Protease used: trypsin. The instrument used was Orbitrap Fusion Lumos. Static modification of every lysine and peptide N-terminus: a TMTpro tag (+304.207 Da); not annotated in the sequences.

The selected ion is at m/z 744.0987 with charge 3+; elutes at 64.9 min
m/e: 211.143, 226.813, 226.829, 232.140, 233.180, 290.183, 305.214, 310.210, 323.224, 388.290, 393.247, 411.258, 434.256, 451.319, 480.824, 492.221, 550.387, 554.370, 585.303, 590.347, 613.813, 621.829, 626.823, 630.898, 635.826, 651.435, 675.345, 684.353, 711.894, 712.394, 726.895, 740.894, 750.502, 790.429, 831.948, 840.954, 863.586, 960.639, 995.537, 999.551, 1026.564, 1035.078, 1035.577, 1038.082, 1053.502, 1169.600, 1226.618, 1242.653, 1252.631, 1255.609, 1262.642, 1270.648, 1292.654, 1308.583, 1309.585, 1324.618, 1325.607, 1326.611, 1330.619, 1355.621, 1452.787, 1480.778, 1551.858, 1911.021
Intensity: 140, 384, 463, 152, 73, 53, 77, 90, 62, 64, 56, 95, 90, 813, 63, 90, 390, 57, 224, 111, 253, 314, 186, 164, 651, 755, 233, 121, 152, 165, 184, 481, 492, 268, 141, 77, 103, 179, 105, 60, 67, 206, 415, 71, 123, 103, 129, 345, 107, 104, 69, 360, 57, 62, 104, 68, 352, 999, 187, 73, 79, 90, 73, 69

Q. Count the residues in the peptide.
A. Length: 14 residues.

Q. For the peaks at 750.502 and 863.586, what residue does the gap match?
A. Difference 113.084, in line with leucine or isoleucine (L/I) (residue mass 113.084).

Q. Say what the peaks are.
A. 451.319 y(1) +K, 550.387 y(2) +V, 651.435 y(3) +T, 750.502 y(4) +V, 863.586 y(5) +I, 960.639 y(6) +P, 480.824 y(6)++, 1169.600 b(7), 585.303 b(7)++, 1270.648 b(8) +T, 635.826 b(8)++, 684.353 b(9)++ +P, 1480.778 b(10) +I, 740.894 b(10)++, 790.429 b(11)++ +V, 840.954 b(12)++ +T, 1252.631 b(8)-H2O, 626.823 b(8)-H2O++, 675.345 b(9)-H2O++, 831.948 b(12)-H2O++, 1242.653 a(8), 1452.787 a(10), 211.143 int PI, 310.210 int PIV, 411.258 int TPIV, 305.214 tag ion

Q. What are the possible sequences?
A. RWYSQSGTPIVTVK
Confidence: 99%
Next best: none found
Probable second peptide in the scan: EGVLYEMEGR/2 at m/z 743.88, with 232.140 y(2), 492.221 y(4), 590.347 b(3), 995.537 b(6), 1053.502 y(9), 1255.609 b(8)